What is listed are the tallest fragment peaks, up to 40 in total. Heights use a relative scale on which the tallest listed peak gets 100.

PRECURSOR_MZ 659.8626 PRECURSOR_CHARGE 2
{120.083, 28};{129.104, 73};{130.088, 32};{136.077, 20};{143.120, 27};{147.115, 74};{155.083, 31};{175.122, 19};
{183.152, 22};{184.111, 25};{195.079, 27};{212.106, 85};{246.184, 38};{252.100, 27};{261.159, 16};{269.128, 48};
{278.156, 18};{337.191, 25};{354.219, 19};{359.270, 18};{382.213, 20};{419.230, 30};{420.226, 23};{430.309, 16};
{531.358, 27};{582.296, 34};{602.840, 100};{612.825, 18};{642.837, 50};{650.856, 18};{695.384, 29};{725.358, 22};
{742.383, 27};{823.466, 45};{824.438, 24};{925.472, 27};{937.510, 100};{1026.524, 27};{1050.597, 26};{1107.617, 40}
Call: NPGINYETALVK
Certainty: confident, 99%
Mass error: +13.5 ppm
Share of listed intensity explained: 66%
Assignments: y1-H2O at 129.104, y1-NH3 at 130.088, immonium Y at 136.077, y1 at 147.115, int. PG at 155.083, a2 at 184.111, b2-NH3 at 195.079, b2 at 212.106, y2 at 246.184, b3-NH3 at 252.100, b3 at 269.128, a4 at 354.219, y3 at 359.270, b4 at 382.213, y4 at 430.309, y5 at 531.358, y11^2+ at 602.840, parent-H2O^2+ at 650.856, y7 at 823.466, y8 at 937.510, y9 at 1050.597, y10 at 1107.617

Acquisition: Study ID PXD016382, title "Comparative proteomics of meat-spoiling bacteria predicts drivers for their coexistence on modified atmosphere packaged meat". The sample: material: bacterial cells; medium: meat simulation medium; time: exponential growth phase. Proteins were proteolysed with trypsin. Acquisition: HCD on Q Exactive HF-X.